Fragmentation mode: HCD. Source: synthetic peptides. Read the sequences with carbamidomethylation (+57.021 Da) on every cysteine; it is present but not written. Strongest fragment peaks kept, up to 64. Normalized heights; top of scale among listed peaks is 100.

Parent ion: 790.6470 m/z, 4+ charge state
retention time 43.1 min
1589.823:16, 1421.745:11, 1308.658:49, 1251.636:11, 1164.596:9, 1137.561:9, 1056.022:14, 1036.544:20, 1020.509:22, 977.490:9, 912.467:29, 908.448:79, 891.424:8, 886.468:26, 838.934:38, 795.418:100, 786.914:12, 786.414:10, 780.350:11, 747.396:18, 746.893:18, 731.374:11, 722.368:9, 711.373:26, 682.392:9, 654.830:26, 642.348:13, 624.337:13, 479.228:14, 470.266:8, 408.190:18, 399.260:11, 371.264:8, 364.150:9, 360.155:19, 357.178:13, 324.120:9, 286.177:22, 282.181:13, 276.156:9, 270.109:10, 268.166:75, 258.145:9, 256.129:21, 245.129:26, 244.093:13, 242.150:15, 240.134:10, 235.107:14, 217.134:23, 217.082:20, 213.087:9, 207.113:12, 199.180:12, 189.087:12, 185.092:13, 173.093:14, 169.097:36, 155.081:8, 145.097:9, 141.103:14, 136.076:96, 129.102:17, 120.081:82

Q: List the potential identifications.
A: ATLLQDPFYASEFSPAIGSQKPYRSEEK
Certainty: 99%

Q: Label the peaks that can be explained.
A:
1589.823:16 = y14, 1421.745:11 = y12, 1308.658:49 = y11, 1251.636:11 = y10, 1164.596:9 = y9, 1137.561:9 = y20^2, 1056.022:14 = y19^2, 1036.544:20 = y8, 1020.509:22 = y18^2, 977.490:9 = ?, 912.467:29 = y16^2, 908.448:79 = y7, 891.424:8 = y7-17, 886.468:26 = b8, 838.934:38 = y15^2, 795.418:100 = y14^2, 786.914:12 = y14-18^2 M+1, 786.414:10 = y14-18^2, 780.350:11 = ?, 747.396:18 = y13^2 M+1, 746.893:18 = y13^2, 731.374:11 = ?, 722.368:9 = b7-17, 711.373:26 = y12^2, 682.392:9 = ?, 654.830:26 = y11^2, 642.348:13 = b6, 624.337:13 = b6-18, 479.228:14 = int PFYA, 470.266:8 = ?, 408.190:18 = int PFY, 399.260:11 = b4, 371.264:8 = a4, 364.150:9 = int SEF, 360.155:19 = int DPF, 357.178:13 = int LQD, 324.120:9 = ?, 286.177:22 = b3, 282.181:13 = int PAI, 276.156:9 = y2, 270.109:10 = ?, 268.166:75 = b3-18, 258.145:9 = y2-18, 256.129:21 = int SPA, 245.129:26 = int PF, 244.093:13 = int QD, 242.150:15 = int LQ, 240.134:10 = ?, 235.107:14 = int YA, 217.134:23 = int PF-28, 217.082:20 = int SE, 213.087:9 = int DP, 207.113:12 = int YA-28, 199.180:12 = ?, 189.087:12 = int SE-28, 185.092:13 = int SP, 173.093:14 = b2, 169.097:36 = int PA, 155.081:8 = b2-18, 145.097:9 = a2, 141.103:14 = int PA-28, 136.076:96 = immonium Y, 129.102:17 = y1-18, 120.081:82 = immonium F